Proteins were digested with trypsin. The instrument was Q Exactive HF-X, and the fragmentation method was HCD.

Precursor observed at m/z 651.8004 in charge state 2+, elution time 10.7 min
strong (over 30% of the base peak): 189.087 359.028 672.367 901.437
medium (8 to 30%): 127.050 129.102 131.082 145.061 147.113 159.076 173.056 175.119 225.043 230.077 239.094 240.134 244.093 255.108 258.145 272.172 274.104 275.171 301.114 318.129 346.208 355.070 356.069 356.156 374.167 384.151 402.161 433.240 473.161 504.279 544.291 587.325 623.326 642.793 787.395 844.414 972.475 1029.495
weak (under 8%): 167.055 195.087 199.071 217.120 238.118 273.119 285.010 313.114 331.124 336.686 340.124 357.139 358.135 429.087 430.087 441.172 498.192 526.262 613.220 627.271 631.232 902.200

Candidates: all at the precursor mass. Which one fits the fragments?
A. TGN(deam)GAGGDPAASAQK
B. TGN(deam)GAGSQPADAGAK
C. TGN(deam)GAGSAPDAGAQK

A. Matching b and y ions: 17 for A, 11 for B and 11 for C.

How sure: 98%
Peak annotations: 147.113 = y(1); 275.171 = y(2); 346.208 = y(3); 433.240 = y(4); 504.279 = y(5); 672.367 = y(7); 336.686 = y(7)^2+; 787.395 = y(8); 844.414 = y(9); 901.437 = y(10); 972.475 = y(11); 1029.495 = y(12); 159.076 = b(2); 274.104 = b(3); 331.124 = b(4); 402.161 = b(5); 631.232 = b(8); 129.102 = y(1)-H2O; 258.145 = y(2)-NH3; 313.114 = b(4)-H2O; 384.151 = b(5)-H2O; 441.172 = b(6)-H2O; 498.192 = b(7)-H2O; 613.220 = b(8)-H2O; 131.082 = a(2); 374.167 = a(5); 642.793 = precursor-H2O^2+; 145.061 = GN(deam)-CO internal; 173.056 = GN(deam) internal; 230.077 = GN(deam)G internal; 240.134 = PAA internal; 244.093 = N(deam)GA internal; 301.114 = GN(deam)GA internal; 526.262 = PAASAQ internal